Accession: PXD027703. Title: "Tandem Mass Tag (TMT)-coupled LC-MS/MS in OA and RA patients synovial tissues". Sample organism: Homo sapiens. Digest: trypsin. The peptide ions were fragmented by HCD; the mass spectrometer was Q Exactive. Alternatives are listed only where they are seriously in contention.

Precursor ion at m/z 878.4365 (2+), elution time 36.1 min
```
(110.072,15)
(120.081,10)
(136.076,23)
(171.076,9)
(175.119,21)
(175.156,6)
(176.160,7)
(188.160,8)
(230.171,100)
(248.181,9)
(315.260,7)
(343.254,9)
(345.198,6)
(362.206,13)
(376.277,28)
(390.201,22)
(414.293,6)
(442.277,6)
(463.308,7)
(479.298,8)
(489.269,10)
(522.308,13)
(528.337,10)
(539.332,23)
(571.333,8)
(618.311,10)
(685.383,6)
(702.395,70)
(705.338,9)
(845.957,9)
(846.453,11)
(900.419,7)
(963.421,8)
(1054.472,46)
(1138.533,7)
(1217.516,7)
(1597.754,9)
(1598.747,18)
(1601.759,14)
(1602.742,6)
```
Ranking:
1) [+229.1629]-C[+57.0215]VESFSDYPPLGR [near certain]
Formula: C75[13C]4H119N18[15N]O24S
Mass error: +4.8 ppm
Share of listed intensity explained: 60%
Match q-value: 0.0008
Peak labels: 120.08: imm(F), 136.08: imm(Y), 175.12: y1, 230.17: cleaved tag, 362.21: a1, 390.20: b1, 442.28: y4, 489.27: b2, 522.31: y5-NH3, 539.33: y5, 618.31: b3, 702.40: y6, 705.34: b4, 1054.47: b7